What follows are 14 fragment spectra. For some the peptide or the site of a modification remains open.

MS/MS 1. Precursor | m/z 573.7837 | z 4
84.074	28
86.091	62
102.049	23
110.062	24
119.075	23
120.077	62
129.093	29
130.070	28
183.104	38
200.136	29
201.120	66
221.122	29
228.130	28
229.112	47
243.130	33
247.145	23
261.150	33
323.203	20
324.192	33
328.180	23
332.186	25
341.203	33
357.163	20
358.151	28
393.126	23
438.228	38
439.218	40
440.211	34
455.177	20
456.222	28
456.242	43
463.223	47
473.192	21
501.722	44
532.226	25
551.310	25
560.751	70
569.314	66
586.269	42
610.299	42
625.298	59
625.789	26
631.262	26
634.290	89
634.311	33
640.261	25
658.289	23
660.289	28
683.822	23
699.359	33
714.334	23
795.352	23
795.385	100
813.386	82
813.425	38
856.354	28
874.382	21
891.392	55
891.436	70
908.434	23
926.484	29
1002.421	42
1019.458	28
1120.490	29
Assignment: QVLDLEDLVFTQGSHFMANK 90%
Calculated monoisotopic mass: 2291.1256 Da; Protein's organism: Homo sapiens; Measured neutral mass: 2291.106 Da
Ions assigned: 120.08: imm. F, 200.14: a2+, 228.13: b2+, 261.15: y2+, 323.20: b3-H2O+, 324.19: b3-NH3+, 328.18: int VLD, 332.19: y3+, 438.23: b4-H2O+, 439.22: b4-NH3+, 456.22: y12+++, 456.24: b4+, 463.22: y4+, 501.72: y9-NH3++, 551.31: b5-H2O+, 560.75: y10++, 569.31: b5+, 610.30: y5+, 625.30: y11-H2O++, 625.79: y11-NH3++, 634.29: y11++, 683.82: y12++, 795.39: b7-H2O+, 813.39: b7+, 874.38: y8-NH3+, 891.39: y8+, 926.48: b8+, 1002.42: y9-NH3+, 1019.46: y9+, 1120.49: y10+

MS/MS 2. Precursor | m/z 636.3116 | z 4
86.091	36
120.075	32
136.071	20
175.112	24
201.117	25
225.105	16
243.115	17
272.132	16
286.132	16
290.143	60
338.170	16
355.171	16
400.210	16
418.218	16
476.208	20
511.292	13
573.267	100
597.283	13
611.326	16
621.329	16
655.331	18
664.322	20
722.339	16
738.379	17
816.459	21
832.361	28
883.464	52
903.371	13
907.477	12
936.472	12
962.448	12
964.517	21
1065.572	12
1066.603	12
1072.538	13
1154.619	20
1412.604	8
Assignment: APLSTLNGEISALTAEAAC[Carbamidomethyl]VPADDR 90%
Calculated monoisotopic mass: 2541.2381 Da; Protein's organism: Homo sapiens; Measured neutral mass: 2541.217 Da
Ions assigned: 272.13: y2-H2O+, 290.14: y2+, 476.21: y4+, 573.27: y5+, 832.36: y7+, 883.46: b9+, 1065.57: b11-H2O+, 1154.62: b12+

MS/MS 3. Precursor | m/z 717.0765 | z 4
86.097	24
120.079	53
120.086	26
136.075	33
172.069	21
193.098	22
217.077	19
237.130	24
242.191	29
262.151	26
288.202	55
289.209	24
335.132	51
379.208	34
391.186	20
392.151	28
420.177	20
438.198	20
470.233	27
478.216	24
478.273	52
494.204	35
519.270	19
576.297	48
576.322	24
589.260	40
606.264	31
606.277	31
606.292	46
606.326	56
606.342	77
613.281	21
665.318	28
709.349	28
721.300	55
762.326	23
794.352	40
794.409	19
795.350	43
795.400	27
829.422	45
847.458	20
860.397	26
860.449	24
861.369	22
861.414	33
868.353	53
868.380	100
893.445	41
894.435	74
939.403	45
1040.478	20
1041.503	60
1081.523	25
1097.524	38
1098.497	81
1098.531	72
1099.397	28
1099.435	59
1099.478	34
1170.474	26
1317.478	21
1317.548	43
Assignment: VHAAVQPGSLDSESGIFAC[Carbamidomethyl]AFDQSESR 99%
Calculated monoisotopic mass: 2864.3035 Da; Protein's organism: Homo sapiens; Measured neutral mass: 2864.277 Da
Ions assigned: 86.10: imm. L/I, 120.08: imm. F, 237.13: b2+, 262.15: y2+, 379.21: b4+, 391.19: y3+, 478.22: y4+, 478.27: b5+, 589.26: y5-NH3+, 606.28: y5+, 606.34: b6+, 709.35: b15-H2O++, 721.30: y6+, 829.42: b9-H2O+, 847.46: b9+, 868.38: y7+, 939.40: y8+, 1099.44: y9+, 1170.47: y10+, 1317.55: y11+

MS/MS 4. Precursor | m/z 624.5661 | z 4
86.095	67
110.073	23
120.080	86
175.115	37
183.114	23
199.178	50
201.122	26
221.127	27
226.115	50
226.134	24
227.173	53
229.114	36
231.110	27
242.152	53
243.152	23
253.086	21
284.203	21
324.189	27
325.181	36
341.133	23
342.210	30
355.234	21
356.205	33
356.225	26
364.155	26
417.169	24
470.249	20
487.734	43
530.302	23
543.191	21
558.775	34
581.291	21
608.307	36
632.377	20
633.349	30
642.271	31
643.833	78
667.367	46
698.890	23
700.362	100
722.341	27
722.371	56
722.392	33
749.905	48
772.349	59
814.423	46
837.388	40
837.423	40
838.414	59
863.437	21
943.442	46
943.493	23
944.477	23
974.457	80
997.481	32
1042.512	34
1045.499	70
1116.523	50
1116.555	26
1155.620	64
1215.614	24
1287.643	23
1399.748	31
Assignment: LLEVSDDPQVLAVAAHDVGEYVR 90%
Calculated monoisotopic mass: 2494.2704 Da; Protein's organism: Homo sapiens; Measured neutral mass: 2494.235 Da
Ions assigned: 86.10: imm. L/I, 110.07: imm. H, 199.18: a2+, 227.17: b2+, 242.15: int AVA, 355.23: int LAVA, 487.73: y8++, 558.78: y10++, 608.31: y11++, 643.83: y12++, 700.36: y13++, 722.39: y6+, 749.91: y14++, 837.42: y7+, 974.46: y8+, 997.48: b9+, 1045.50: y9+, 1116.56: y10+, 1215.61: y11+, 1399.75: y13+

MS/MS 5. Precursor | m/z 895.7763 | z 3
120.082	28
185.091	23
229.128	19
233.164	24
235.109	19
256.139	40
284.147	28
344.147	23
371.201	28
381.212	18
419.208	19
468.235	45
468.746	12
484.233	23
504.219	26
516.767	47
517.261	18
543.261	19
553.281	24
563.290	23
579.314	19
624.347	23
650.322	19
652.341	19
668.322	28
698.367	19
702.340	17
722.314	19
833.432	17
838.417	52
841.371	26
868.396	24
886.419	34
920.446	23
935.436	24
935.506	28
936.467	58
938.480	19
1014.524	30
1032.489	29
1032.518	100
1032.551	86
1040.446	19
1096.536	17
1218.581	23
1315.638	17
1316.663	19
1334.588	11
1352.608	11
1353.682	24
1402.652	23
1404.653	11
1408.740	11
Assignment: LFTAPTFTGSFLSPWPPAVTDASFK 90%
Calculated monoisotopic mass: 2684.3526 Da; Protein's organism: Homo sapiens; Measured neutral mass: 2684.307 Da
Ions assigned: 120.08: imm. F, 233.16: a2+, 284.15: y5++, 381.21: y3+, 516.77: y10++, 650.32: y6-H2O+, 668.32: y6+, 838.42: y8+, 936.47: b9+, 1014.52: y10-H2O+, 1032.55: y10+

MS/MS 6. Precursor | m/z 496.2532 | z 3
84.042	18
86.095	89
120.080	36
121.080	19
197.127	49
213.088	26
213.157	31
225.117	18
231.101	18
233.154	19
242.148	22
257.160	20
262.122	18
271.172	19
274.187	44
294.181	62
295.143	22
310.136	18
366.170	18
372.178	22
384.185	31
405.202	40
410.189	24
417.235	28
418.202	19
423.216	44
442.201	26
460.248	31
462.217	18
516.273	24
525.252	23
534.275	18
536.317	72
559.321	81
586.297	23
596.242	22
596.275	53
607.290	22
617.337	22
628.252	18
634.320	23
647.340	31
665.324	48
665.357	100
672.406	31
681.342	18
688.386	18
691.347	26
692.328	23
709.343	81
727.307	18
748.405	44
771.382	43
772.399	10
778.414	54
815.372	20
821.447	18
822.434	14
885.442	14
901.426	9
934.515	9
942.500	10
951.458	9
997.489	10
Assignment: AAVDSWNAIVADVR 90%
Calculated monoisotopic mass: 1485.7576 Da; Protein's organism: Homo sapiens; Measured neutral mass: 1485.738 Da
Ions assigned: 86.10: imm. L/I, 242.15: b3+, 257.16: y2-NH3+, 274.19: y2+, 460.25: y4+, 559.32: y5+, 672.41: y6+, 727.31: b7-NH3+, 815.37: b8+

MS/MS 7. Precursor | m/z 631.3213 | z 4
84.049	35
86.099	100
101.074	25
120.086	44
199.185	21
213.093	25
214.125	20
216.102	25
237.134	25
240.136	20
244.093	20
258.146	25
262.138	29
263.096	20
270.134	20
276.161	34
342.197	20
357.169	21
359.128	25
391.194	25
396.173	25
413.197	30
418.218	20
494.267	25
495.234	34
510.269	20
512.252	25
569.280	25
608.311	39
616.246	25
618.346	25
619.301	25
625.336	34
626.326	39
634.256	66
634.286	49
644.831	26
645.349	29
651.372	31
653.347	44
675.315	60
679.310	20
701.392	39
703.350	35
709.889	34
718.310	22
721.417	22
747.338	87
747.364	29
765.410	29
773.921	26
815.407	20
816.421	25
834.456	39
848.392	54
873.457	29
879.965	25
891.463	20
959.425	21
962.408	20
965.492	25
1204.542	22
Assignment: QFHVLLSTIHELQQTLENDEK 99%
Calculated monoisotopic mass: 2521.2813 Da; Protein's organism: Homo sapiens; Measured neutral mass: 2521.256 Da
Ions assigned: 86.10: imm. L/I, 258.15: y2-H2O+, 396.17: b3-NH3+, 413.20: b3+, 495.23: y12+++, 512.25: b4+, 608.31: b5-NH3+, 616.25: y5-H2O+, 625.34: b5+, 634.26: y5+, 644.83: b11-NH3++, 653.35: b11++, 701.39: b12-NH3++, 709.89: b12++, 721.42: b6-NH3+, 747.36: y6+, 765.41: b13-NH3++, 773.92: b13++, 848.39: y7+, 879.97: b15-NH3++, 959.43: y8-NH3+

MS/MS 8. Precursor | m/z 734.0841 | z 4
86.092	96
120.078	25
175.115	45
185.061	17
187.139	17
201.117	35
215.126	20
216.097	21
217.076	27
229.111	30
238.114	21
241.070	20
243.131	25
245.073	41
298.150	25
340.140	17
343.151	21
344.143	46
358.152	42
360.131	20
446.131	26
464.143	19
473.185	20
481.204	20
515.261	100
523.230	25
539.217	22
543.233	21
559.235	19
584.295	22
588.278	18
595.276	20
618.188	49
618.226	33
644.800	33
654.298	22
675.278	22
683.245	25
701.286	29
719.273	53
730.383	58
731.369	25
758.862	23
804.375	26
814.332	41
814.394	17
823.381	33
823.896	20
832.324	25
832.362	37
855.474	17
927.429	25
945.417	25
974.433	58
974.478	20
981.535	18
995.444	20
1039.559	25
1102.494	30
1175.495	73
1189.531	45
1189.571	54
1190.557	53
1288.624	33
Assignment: PSASC[Carbamidomethyl]DTLLDDIEDIVSQEDSKPQDR 99%
Calculated monoisotopic mass: 2932.3244 Da; Protein's organism: Homo sapiens; Measured neutral mass: 2932.307 Da
Ions assigned: 215.13: y5+++, 238.11: b3-H2O+, 344.14: int LDD, 464.14: int SC[Carbamidomethyl]DT, 473.19: int DDIE, 515.26: y4+, 595.28: y10++, 618.23: b6+, 644.80: y11++, 719.27: b7+, 730.38: y6+, 758.86: y13++, 814.33: b8-H2O+, 814.39: y14-H2O++, 823.38: y14++, 832.36: b8+, 927.43: b9-H2O+, 945.42: b9+, 1102.49: y9+, 1175.50: b11+, 1189.53: y10+, 1288.62: y11+

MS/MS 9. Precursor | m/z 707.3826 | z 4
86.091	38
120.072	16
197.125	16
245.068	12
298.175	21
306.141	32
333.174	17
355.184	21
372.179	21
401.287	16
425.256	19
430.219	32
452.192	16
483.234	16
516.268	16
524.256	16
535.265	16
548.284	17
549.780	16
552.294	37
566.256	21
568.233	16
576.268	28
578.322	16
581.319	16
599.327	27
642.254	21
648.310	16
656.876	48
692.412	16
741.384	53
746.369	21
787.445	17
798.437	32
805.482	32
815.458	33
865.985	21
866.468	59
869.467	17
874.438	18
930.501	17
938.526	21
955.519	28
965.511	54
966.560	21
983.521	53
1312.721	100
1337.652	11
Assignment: VPVTSNLSANITGFLPIHC[Carbamidomethyl]IYQLLR 90%
Calculated monoisotopic mass: 2825.5262 Da; Protein's organism: Homo sapiens; Measured neutral mass: 2825.501 Da
Ions assigned: 197.13: b2+, 298.18: int PVT, 401.29: y3+, 656.88: y10++, 692.41: y5+, 798.44: b8+, 805.48: y6+, 815.46: y13++, 865.99: y14++, 869.47: b9+, 955.52: a10+, 965.51: y7+, 983.52: b10+, 1312.72: y10+

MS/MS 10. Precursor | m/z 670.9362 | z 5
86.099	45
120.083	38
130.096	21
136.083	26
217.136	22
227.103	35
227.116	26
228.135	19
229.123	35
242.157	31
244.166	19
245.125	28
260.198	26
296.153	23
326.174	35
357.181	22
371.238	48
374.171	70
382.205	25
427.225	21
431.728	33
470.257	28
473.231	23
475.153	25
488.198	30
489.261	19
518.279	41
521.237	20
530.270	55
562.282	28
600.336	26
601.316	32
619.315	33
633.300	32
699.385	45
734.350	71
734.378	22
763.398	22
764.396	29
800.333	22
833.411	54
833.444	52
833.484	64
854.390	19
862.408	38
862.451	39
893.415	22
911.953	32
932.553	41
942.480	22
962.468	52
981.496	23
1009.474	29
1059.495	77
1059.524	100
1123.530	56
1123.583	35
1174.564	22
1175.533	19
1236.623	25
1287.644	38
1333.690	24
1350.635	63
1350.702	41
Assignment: LTRPGSSYFNLNPFEVLQIDPEVTDEEIK 99%
Calculated monoisotopic mass: 3349.6718 Da; Protein's organism: Homo sapiens; Measured neutral mass: 3349.645 Da
Ions assigned: 86.10: imm. L/I, 120.08: imm. F, 260.20: y2+, 326.17: int IDP, 371.24: b3+, 374.17: int PFE, 431.73: b8++, 473.23: y8-NH3++, 518.28: y4+, 530.27: y9++, 562.28: b10++, 633.30: y5+, 699.39: b7+, 734.35: y6+, 833.41: y7+, 862.45: b8+, 911.95: b16++, 962.47: y8+, 1059.52: y9+, 1174.56: y10+, 1236.62: b11+, 1287.64: y11+, 1350.70: b12+

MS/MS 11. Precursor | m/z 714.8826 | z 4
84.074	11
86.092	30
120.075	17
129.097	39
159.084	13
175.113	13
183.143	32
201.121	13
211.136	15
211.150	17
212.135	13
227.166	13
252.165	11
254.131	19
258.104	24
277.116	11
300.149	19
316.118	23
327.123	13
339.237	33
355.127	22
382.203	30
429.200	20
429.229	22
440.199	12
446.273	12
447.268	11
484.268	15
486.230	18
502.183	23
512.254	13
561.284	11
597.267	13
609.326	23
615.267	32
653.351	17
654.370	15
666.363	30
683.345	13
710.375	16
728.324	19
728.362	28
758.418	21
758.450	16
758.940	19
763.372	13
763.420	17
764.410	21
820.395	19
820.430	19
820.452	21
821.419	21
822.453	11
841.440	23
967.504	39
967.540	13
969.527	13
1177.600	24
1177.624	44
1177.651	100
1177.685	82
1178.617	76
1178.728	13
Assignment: IGEWELIQESGVPLKPLFGPGYTGIR 90%
Calculated monoisotopic mass: 2855.5222 Da; Protein's organism: Homo sapiens; Measured neutral mass: 2855.501 Da
Ions assigned: 339.24: int PLK, 382.20: y7++, 446.27: y4+, 486.23: b4+, 597.27: b5-H2O+, 609.33: y5+, 615.27: b5+, 666.36: y6+, 710.38: parent-H2O++++, 728.36: b6+, 758.45: y14++, 763.42: y7+, 820.43: y8+, 841.44: b7+, 967.50: y9+, 1177.62: y11+, 1177.65: y22-NH3++

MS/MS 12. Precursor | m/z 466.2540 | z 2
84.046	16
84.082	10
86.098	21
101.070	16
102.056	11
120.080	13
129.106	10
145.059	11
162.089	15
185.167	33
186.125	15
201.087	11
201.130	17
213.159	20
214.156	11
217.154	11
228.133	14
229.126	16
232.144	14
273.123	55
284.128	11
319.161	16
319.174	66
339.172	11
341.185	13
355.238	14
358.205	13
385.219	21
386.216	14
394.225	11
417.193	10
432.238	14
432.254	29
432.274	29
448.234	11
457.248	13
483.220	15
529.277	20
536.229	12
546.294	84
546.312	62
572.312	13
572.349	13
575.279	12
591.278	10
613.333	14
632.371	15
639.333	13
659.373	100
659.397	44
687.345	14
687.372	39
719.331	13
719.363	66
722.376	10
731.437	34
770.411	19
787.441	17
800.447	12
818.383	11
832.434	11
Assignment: SGQLNLSGR 99%
Calculated monoisotopic mass: 930.4883 Da; Protein's organism: Homo sapiens; Measured neutral mass: 930.493 Da
Ions assigned: 84.05: imm. Q-NH3, 86.10: imm. L/I, 101.07: imm. Q, 145.06: b2+, 232.14: y2+, 273.12: b3+, 319.17: y3+, 385.22: y7-H2O++, 394.23: y7++, 432.25: y4+, 457.25: parent-H2O++, 483.22: b5-NH3+, 529.28: y5-NH3+, 546.29: y5+, 613.33: b6+, 659.37: y6+, 770.41: y7-NH3+, 787.44: y7+

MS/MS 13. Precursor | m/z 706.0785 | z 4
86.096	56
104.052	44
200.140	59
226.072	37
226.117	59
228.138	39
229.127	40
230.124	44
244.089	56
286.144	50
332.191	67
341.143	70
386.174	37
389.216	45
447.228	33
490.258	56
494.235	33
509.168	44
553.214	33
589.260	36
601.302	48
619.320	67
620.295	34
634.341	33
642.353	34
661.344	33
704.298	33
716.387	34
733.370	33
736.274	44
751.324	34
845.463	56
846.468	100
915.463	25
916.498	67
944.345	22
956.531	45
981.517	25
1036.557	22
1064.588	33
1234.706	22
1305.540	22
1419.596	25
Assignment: NLMDFDPQTDQPDQLFALLESAANK 90%
Calculated monoisotopic mass: 2820.3276 Da; Protein's organism: Homo sapiens; Measured neutral mass: 2820.285 Da
Ions assigned: 86.10: imm. L/I, 104.05: imm. M, 200.14: a2+, 228.14: b2+, 332.19: y3+, 341.14: int DPQ, 389.22: int QLF, 490.26: y5+, 509.17: int MDFD, 601.30: y6-H2O+, 845.46: y8+, 916.50: y9+, 1305.54: b11+

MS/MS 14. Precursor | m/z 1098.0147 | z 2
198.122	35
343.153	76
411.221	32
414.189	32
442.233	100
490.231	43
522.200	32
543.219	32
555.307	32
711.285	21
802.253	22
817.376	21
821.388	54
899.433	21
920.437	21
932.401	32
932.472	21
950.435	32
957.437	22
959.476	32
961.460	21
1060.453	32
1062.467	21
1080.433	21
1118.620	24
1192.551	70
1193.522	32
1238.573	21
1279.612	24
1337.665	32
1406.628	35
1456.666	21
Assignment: VINDLFSDVLEEGELDMEK 60%
Measured neutral mass: 2194.015 Da
Ions assigned: 442.23: b4+, 490.23: int NDLF, 555.31: b5+, 932.40: y8-H2O+, 1192.55: y10+, 1406.63: y12+

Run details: Sampled organism(s): Homo sapiens. The peptides result from digestion with trypsin. Measurements were performed with TripleTOF 5600 as the instrument.